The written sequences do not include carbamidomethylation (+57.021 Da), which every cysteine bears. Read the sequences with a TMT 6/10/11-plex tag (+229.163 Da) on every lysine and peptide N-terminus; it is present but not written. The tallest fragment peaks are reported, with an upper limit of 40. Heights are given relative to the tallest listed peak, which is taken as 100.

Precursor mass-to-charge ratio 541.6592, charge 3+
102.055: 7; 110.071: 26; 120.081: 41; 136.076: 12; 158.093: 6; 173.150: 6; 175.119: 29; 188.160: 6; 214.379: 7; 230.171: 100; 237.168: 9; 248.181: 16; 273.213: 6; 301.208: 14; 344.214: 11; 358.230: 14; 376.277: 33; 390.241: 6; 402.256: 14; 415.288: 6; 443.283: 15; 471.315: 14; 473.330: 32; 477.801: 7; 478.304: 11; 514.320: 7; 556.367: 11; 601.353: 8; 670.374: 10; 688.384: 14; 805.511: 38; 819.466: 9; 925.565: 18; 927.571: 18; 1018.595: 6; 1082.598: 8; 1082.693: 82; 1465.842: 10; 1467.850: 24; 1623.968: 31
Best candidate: NVLFDSSVKR, 99%
Modified residues: only the fixed ones; Calculated monoisotopic mass: 1621.9557 Da; Backbone bonds with an ion: 5 of 9; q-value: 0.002; Source protein: Folliculin-interacting protein 1 (FNIP1, Q8TF40); Protein positions: 56-65; Observed mass: 1621.956 Da; Order taken from the database: F4-D5, S6-K9
Annotation:
120.08 imm(F)
158.09 y1-NH3+
175.12 y1+
230.17 whole tag
344.21 b1+
415.29 a2+
443.28 b2+
556.37 b3+
805.51 y5+

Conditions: Sample origin: Homo sapiens. Proteins were cut into peptides with trypsin. These spectra were measured on Q Exactive HF-X. Note that fragments of known charge are reported as if singly charged.